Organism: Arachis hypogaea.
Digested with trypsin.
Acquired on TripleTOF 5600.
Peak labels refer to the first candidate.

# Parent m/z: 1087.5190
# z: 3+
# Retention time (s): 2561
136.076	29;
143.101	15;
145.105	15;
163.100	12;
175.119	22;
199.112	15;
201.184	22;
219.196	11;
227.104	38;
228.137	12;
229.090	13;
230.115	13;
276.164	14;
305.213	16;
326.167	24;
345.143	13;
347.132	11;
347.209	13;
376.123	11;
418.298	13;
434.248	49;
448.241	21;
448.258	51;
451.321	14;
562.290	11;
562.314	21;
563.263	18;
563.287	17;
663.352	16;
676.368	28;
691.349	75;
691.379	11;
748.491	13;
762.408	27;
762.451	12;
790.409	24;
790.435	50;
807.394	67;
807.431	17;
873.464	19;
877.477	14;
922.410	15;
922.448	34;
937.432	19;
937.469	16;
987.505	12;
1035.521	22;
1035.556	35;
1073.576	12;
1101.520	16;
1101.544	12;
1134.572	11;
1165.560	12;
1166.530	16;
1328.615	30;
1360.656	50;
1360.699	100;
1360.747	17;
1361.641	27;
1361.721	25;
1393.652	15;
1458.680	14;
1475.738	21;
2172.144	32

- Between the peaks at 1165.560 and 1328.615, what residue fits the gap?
  A residue mass of 163.063, that of tyrosine (Y), matches the observed gap of 163.055.

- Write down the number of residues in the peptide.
  25 amino acid residues.

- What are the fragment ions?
  175.119 -> y1 +R | 276.164 -> y2 +T | 347.209 -> y3 +A | 448.258 -> y4 +T | 563.287 -> y5 +D | 676.368 -> y6 +L | 807.394 -> y7 +M | 922.448 -> y8 +D | 1035.521 -> y9 +L | 1134.572 -> y10 +V | 1360.699 -> y12 +PE | 1475.738 -> y13 +D | 434.248 -> b1 +[iTRAQ8plex]-E | 562.314 -> b2 +Q | 691.349 -> b3 +E | 790.435 -> b4 +V | 937.469 -> b5 +M[Oxidation] | 1165.560 -> b7 +NN | 1328.615 -> b8 +Y | 1458.680 -> y13-NH3 | 873.464 -> b5-CH4SO | 663.352 -> a3 | 227.104 -> int. PE | 228.137 -> int. VQ | 230.115 -> int. QT | 345.143 -> int. QTD | 136.076 -> imm Y | 305.213 -> whole tag

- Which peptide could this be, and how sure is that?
  * [iTRAQ8plex]-EQEVM[Oxidation]NNYEVQTDPEVLDMLDTATR	99%

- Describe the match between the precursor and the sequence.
  Referenced to the computed m/z of 1087.5129, the error is +5.6 ppm.